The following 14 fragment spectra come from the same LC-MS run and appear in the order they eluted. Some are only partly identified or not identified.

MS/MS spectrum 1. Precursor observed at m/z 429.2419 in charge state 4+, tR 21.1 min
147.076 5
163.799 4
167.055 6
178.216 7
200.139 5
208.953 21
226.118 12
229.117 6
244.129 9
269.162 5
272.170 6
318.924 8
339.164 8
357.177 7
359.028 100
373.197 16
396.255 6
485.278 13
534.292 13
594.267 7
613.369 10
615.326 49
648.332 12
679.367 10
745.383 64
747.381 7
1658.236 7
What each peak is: 200.139 internal-AK; 229.117 b2; 244.129 internal-DK; 272.170 y2; 357.177 internal-PTSA; 373.197 y7++; 534.292 y15+++; 615.326 y12++; 648.332 y6; 679.367 y13++; 745.383 y7
Assignment: IDKKPTSAKPSSTTPR
Confidence: 90%
Formula: C73H128N22O25; Precursor error: -2.1 ppm; Intensity explained: 46%; Bond coverage: 7 of 15; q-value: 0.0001; Neutral mass: 1712.938 Da; Cleavage: one end was not made by the enzyme

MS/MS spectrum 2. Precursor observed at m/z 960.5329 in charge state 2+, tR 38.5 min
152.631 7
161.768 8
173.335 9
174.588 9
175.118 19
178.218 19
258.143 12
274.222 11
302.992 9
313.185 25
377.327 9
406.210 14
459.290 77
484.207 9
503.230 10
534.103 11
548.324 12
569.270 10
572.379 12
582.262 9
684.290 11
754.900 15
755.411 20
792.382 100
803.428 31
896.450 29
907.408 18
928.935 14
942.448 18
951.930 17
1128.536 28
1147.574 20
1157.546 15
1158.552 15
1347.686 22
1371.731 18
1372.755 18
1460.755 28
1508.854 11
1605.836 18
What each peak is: 313.185 internal-PSK; 459.290 y4; 548.324 b5; 572.379 y5; 754.900 y14++; 803.428 y15++; 1347.686 b13; 1371.731 y13; 1460.755 b14; 1605.836 y15
Assignment: LVTPHGESEQIGVIPSKK at M+1
Confidence: 85%
Formula: C85H143N23O27; Intensity explained: 34%; Bond coverage: 5 of 17; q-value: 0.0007; Neutral mass: 1919.051 Da (M+1 peak)

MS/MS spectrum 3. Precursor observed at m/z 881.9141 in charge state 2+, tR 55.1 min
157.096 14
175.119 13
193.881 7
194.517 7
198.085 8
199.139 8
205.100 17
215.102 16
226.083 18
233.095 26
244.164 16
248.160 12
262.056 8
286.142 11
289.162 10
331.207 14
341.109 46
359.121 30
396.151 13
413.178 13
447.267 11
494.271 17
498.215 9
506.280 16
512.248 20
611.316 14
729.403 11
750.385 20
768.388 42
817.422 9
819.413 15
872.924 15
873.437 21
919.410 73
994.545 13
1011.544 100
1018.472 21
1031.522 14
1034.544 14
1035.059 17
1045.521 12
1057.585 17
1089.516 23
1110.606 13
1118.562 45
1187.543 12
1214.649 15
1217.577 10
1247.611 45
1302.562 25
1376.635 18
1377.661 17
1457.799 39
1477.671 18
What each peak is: 175.119 y1; 215.102 b2; 286.142 b3; 331.207 y3; 494.271 y4; 498.215 b5-H2O; 750.385 y6; 872.924 precursor-H2O++; 1031.522 y9; 1118.562 y10; 1247.611 y11; 1376.635 y12; 1477.671 y13
Assignment: VDATEESD[Dehydrated]LAQQYGVR
Confidence: 85%
Formula: C74H115N21O29; Precursor error: -1.9 ppm; Intensity explained: 23%; Bond coverage: 10 of 15; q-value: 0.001; Neutral mass: 1761.814 Da

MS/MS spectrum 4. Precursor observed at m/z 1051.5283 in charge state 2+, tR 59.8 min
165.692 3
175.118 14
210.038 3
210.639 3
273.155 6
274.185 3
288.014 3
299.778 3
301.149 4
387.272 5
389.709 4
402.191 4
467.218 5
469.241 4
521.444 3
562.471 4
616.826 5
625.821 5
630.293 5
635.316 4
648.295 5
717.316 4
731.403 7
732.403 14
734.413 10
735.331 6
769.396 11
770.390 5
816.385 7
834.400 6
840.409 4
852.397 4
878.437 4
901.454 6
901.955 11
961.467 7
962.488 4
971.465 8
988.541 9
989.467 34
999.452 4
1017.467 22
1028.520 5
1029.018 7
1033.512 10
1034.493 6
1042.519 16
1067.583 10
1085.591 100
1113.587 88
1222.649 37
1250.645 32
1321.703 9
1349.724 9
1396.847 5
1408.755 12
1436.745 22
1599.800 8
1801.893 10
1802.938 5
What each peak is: none
Assignment: no reliable match
Neutral mass: 2101.042 Da

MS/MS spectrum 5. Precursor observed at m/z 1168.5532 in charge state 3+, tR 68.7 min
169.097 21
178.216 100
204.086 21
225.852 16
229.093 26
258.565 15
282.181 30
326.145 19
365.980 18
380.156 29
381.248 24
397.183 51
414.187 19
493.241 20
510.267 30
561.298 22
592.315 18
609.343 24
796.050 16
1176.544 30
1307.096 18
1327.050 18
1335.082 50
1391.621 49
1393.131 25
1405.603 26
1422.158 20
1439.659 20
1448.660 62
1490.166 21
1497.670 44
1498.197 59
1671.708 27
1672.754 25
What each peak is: 169.097 internal-PA; 229.093 b2; 282.181 internal-PAI; 326.145 b3; 380.156 b4-NH3; 381.248 internal-PAIV; 397.183 b4; 493.241 b5-NH3; 510.267 b5; 592.315 b6-NH3; 609.343 b6; 1176.544 y11; 1335.082 y24++; 1391.621 y25++; 1405.603 y13; 1439.659 y26-NH3++
Assignment: NNPAIVIIGNNGQIHYDHQNDGAS[Formyl]QALASC[Carbamidomethyl]QR
Confidence: 20%
Could also be: NNPAIVIIGNNGQIHYDHQNDGASQALAS[Formyl]C[Carbamidomethyl]QR (20%)
Neutral mass: 3502.638 Da

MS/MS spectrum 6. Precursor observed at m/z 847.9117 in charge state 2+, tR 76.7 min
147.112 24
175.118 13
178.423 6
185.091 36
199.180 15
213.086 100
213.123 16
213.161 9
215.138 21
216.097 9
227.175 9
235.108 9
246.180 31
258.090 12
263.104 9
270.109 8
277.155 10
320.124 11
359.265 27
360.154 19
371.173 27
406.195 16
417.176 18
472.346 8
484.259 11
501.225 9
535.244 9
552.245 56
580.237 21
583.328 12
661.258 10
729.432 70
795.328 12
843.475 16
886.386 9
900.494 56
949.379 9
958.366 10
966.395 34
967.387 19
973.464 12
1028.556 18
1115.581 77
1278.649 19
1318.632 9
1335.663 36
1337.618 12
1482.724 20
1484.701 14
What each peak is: 147.112 y1; 185.091 a2; 199.180 internal-IL-CO; 213.086 b2; 213.161 internal-LV; 216.097 internal-SQ; 227.175 internal-IL; 235.108 internal-DF-CO; 246.180 y2; 258.090 internal-PC[Carbamidomethyl]; 263.104 internal-DF; 320.124 internal-DFG; 359.265 y3; 360.154 b3; 371.173 internal-PC[Carbamidomethyl]I; 417.176 b4; 472.346 y4; 484.259 internal-PC[Carbamidomethyl]IL; 552.245 a5; 580.237 b5; 583.328 internal-PC[Carbamidomethyl]ILV; 729.432 y6; 795.328 b7; 843.475 y7; 900.494 y8; 949.379 b9-NH3; 966.395 b9; 1028.556 y9; 1115.581 y10; 1278.649 y11; 1318.632 y12-NH3; 1335.663 y12; 1482.724 y13
Assignment: PDFGYSQGNPC[Carbamidomethyl]ILVK
Confidence: 99%
Formula: C76H115N19O23S; Precursor error: -2.7 ppm; Intensity explained: 82%; Bond coverage: 12 of 14; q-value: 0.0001; Neutral mass: 1693.809 Da; Cleavage: one end was not made by the enzyme

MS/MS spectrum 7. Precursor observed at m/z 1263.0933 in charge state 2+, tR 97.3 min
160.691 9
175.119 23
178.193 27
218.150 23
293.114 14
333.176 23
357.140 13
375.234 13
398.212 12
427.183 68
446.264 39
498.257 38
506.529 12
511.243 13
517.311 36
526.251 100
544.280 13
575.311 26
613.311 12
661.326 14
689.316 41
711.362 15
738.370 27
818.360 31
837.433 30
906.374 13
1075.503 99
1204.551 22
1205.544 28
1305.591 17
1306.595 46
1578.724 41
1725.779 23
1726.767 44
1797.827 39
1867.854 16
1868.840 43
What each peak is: 175.119 y1; 375.234 y3; 446.264 y4; 517.311 y5; 711.362 b8-H2O; 1075.503 y11; 1204.551 y12; 1205.544 y12 isotope; 1305.591 y13; 1578.724 y15; 1725.779 y16; 1867.854 y18
Assignment: LASGETVAAFC[Carbamidomethyl]LTEPSSGS[Formyl]DAASIR
Confidence: 15%
Could also be: LASGETVAAFC[Carbamidomethyl]LTEPSS[Formyl]GSDAASIR (15%); LASGETVAAFC[Carbamidomethyl]LTEPS[Formyl]SGSDAASIR (10%)
Neutral mass: 2524.172 Da

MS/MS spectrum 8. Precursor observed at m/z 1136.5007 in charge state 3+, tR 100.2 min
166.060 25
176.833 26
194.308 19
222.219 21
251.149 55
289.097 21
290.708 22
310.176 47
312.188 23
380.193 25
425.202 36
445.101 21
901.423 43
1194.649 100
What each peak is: 251.149 b2; 289.097 internal-QC[Carbamidomethyl]; 310.176 y2; 380.193 b3; 425.202 y3; 901.423 y7
Assignment: IHEDELNDMKDYLSQC[Carbamidomethyl]QQEQESFIDYK at M+2
Confidence: 60%
Neutral mass: 3406.480 Da (M+2 peak)

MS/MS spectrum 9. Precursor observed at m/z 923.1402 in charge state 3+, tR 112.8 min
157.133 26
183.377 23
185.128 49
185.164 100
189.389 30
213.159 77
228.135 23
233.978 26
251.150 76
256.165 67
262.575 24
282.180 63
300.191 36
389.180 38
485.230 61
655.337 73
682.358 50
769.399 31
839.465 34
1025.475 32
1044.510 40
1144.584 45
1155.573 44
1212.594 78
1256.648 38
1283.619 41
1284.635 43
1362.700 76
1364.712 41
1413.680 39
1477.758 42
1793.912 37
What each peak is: 157.133 internal-AI-CO; 185.128 internal-AI; 185.164 a2; 213.159 b2; 251.150 internal-LH; 282.180 b3-H2O; 300.191 b3; 485.230 y4; 655.337 y6; 769.399 b15-H2O++; 839.465 y8; 1155.573 y11; 1212.594 y12; 1256.648 b12; 1283.619 y13
Assignment: VLSVC[Carbamidomethyl]SSNKPAIVEAGGMQALGLHLTD
Confidence: 90%
Formula: C118H199N33O39S2; Precursor error: -2.0 ppm; Intensity explained: 55%; Bond coverage: 9 of 26; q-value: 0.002; Neutral mass: 2766.399 Da; Cleavage: one end was not made by the enzyme

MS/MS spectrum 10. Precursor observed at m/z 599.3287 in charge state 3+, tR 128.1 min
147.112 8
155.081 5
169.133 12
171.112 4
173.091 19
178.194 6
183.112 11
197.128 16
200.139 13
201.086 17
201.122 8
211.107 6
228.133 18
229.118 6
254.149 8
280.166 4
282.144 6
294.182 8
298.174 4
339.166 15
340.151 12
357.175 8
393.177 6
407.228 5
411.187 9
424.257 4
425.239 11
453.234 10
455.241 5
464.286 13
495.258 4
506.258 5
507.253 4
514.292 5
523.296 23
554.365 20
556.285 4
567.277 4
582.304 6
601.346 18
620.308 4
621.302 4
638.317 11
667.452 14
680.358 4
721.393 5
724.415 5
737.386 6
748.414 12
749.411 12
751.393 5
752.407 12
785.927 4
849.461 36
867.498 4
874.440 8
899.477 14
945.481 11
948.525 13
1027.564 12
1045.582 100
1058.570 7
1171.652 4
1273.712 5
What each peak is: 147.112 y1; 169.133 internal-PV-CO; 171.112 internal-GL; 173.091 a2; 183.112 internal-VE[Dehydrated]-CO; 197.128 internal-PV; 200.139 internal-IN-CO; 201.086 b2; 201.122 internal-VT; 211.107 internal-VE[Dehydrated]; 228.133 internal-IN; 229.118 internal-EV; 280.166 internal-PVT-H2O; 282.144 b3-H2O; 294.182 y2; 298.174 internal-PVT; 339.166 internal-E[Dehydrated]IN; 340.151 internal-EVE[Dehydrated]; 393.177 b4-H2O; 411.187 b4; 424.257 internal-NIPV; 425.239 y7++; 453.234 internal-EVE[Dehydrated]I; 455.241 internal-FHGL; 464.286 y4; 506.258 b5-H2O; 514.292 y9-H2O++; 523.296 y9++; 582.304 internal-PVTFH; 601.346 y5; 620.308 b6-H2O; 638.317 b6; 748.414 y6; 751.393 b7; 849.461 y7; 948.525 y8; 1027.564 y9-H2O; 1045.582 y9
Assignment: AEVE[Dehydrated]INIPVTFHGLFK
Confidence: 75%
Could also be: AE[Dehydrated]VEINIPVTFHGLFK (5%)
Neutral mass: 1794.964 Da

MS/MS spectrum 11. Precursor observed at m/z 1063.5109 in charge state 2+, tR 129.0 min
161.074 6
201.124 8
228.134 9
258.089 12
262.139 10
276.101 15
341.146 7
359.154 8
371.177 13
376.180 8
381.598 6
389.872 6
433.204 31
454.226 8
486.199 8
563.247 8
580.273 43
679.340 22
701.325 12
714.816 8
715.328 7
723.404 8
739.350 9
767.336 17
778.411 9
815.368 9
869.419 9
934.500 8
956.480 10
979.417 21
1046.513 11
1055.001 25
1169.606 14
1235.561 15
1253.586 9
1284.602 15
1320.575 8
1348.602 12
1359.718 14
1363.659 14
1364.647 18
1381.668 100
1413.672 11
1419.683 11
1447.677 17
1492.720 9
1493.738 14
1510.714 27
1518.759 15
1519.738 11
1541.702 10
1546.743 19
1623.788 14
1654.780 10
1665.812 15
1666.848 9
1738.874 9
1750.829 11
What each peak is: 161.074 a2; 201.124 internal-SL; 228.134 internal-LN; 258.089 b3-H2O; 262.139 y2; 276.101 b3; 359.154 y3-NH3; 371.177 b4-H2O; 376.180 y3; 433.204 y4; 454.226 internal-NLEP; 486.199 b5-NH3; 563.247 y5-NH3; 580.273 y5; 679.340 y6; 778.411 y7; 869.419 y16++; 934.500 y9; 979.417 b9; 1055.001 precursor-NH3++; 1284.602 y12; 1348.602 b13; 1363.659 y13-H2O; 1364.647 y13-NH3; 1381.668 y13; 1419.683 a14; 1447.677 b14; 1492.720 y14-H2O; 1510.714 y14; 1518.759 a15; 1546.743 b15; 1623.788 y15; 1750.829 b17
Assignment: GMSLNLEPDNVGVVVFGNDK with a sodium ion in place of a proton (+21.982 Da); the site is not settled
Confidence: 90%
Neutral mass: 2125.007 Da

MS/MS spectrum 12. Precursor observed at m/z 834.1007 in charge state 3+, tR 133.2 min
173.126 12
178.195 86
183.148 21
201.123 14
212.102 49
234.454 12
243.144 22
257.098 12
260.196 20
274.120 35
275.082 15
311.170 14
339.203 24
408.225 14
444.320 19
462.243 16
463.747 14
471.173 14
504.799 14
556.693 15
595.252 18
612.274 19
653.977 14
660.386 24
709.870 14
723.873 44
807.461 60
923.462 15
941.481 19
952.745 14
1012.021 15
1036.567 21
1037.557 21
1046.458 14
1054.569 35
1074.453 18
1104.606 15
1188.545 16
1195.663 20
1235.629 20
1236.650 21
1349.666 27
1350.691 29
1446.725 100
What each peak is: 173.126 internal-SL-CO; 201.123 internal-SL; 212.102 internal-PN; 243.144 internal-NK; 260.196 y2; 274.120 b2; 275.082 internal-C[Carbamidomethyl]N; 339.203 internal-PIQ; 444.320 y4; 462.243 b8-H2O++; 660.386 y6; 723.873 y13++; 807.461 y7; 923.462 b8-H2O; 941.481 b8; 1036.567 b9-H2O; 1037.557 b9-NH3; 1054.569 b9; 1104.606 y10; 1235.629 y11; 1349.666 y12; 1446.725 y13
Assignment: LC[Carbamidomethyl]NKPIQSLPNMD[Dehydrated]SIFSEALLK
Confidence: 30%
Could also be: LC[Carbamidomethyl]NKPIQSLPNMDS[Dehydrated]IFSEALLK (10%)
Neutral mass: 2499.280 Da

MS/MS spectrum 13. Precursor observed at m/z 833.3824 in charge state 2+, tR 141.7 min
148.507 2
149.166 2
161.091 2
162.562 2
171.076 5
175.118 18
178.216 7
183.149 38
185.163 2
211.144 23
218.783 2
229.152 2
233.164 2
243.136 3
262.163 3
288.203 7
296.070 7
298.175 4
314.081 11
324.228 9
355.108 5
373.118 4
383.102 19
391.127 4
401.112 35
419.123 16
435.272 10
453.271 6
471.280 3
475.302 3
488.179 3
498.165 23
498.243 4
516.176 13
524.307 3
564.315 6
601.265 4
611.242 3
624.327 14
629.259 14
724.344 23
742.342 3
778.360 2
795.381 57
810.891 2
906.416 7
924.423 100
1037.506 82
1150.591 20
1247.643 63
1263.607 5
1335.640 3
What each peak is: 175.118 y1; 183.149 internal-PL-CO; 211.144 internal-PL; 243.136 internal-LE; 288.203 y2; 298.175 internal-SPL; 314.081 b3-H2O; 324.228 internal-PLL; 391.127 a4; 401.112 b4-H2O; 419.123 b4; 435.272 y3; 453.271 internal-PLLE; 488.179 a5; 498.165 b5-H2O; 516.176 b5; 524.307 internal-PLLEA; 564.315 y4; 601.265 a6; 624.327 y10++; 629.259 b6; 724.344 y5; 742.342 b7; 778.360 y6-NH3; 795.381 y6; 906.416 y7-H2O; 924.423 y7; 1037.506 y8; 1150.591 y9; 1247.643 y10
Assignment: C[Pyro-carbamidomethyl]STSPLLEAC[Carbamidomethyl]EFLR
Confidence: 70%
Neutral mass: 1664.750 Da

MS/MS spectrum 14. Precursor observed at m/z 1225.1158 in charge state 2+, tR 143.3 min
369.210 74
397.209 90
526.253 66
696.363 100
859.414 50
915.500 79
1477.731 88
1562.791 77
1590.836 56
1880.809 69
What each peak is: 397.209 b4; 526.253 b5; 696.363 b7; 859.414 b8; 1477.731 y12; 1590.836 y13
Assignment: [Glu->pyro-Glu]-ETAIELGYLTAEQFDEWVKPK
Confidence: 35%
Neutral mass: 2448.217 Da

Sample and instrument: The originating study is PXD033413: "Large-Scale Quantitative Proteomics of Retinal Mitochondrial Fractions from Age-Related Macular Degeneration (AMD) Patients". Organism of origin: Homo sapiens. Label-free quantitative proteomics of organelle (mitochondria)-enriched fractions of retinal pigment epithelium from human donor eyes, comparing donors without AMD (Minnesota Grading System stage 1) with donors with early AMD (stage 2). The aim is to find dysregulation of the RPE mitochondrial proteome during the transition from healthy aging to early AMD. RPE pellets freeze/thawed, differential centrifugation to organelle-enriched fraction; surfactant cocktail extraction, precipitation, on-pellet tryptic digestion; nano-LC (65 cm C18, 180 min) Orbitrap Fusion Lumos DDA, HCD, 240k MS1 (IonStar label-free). The sample: material: retinal pigment epithelium, organelle-enriched fraction; clinical group: no AMD (Minnesota Grading System stage 1). Digestion was done with trypsin. Note that the instrument was Orbitrap Fusion Lumos.